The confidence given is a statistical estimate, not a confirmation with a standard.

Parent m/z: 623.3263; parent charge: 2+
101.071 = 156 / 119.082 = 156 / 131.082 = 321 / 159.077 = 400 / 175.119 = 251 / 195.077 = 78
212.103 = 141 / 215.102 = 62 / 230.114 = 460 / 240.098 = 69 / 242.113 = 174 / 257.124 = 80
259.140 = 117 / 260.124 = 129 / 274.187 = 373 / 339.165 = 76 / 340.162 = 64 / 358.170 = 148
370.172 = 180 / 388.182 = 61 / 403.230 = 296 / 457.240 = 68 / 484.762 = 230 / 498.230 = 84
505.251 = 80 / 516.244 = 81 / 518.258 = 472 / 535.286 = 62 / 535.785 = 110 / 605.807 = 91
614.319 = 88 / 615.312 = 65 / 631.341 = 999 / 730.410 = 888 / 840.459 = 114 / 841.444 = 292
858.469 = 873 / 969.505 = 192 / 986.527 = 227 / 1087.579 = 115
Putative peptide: SATQQVLDEVR
Est. probability: 99%
Other possibilities: none in contention
Modifications: none
Molecular formula: C51H88N16O20
Explained intensity: 91%
Cleavages seen: 9 of 10
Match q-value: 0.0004
Protein: Toluene tolerance, Ttg2 family protein (C7S16_3991, A0AAW9CYM8)
Organism: Burkholderia thailandensis
Fragment assignments: 175.119 [y1 +R] | 274.187 [y2 +V] | 403.230 [y3 +E] | 518.258 [y4 +D] | 631.341 [y5 +L] | 730.410 [y6 +V] | 858.469 [y7 +Q] | 986.527 [y8 +Q] | 1087.579 [y9 +T] | 159.077 [b2 +SA] | 260.124 [b3 +T] | 388.182 [b4 +Q] | 516.244 [b5 +Q] | 615.312 [b6 +V] | 840.459 [y7-H2O] | 841.444 [y7-NH3] | 969.505 [y8-NH3] | 484.762 [y8-H2O^2] | 535.286 [y9-H2O^2] | 242.113 [b3-H2O] | 370.172 [b4-H2O] | 498.230 [b5-H2O] | 131.082 [a2] | 614.319 [p-H2O^2] | 212.103 [int. TQ-H2O] | 230.114 [int. TQ] | 257.124 [int. QQ] | 340.162 [int. TQQ-H2O] | 358.170 [int. TQQ] | 457.240 [int. TQQV] | 101.071 [immonium Q]

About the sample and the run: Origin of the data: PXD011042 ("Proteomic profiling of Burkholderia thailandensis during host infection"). Species listed for the study: Homo sapiens and Burkholderia thailandensis. Recorded for this sample: extract: total lysate (input); fraction: gel band 10. Digestion protease: trypsin. Instrument used: Q Exactive.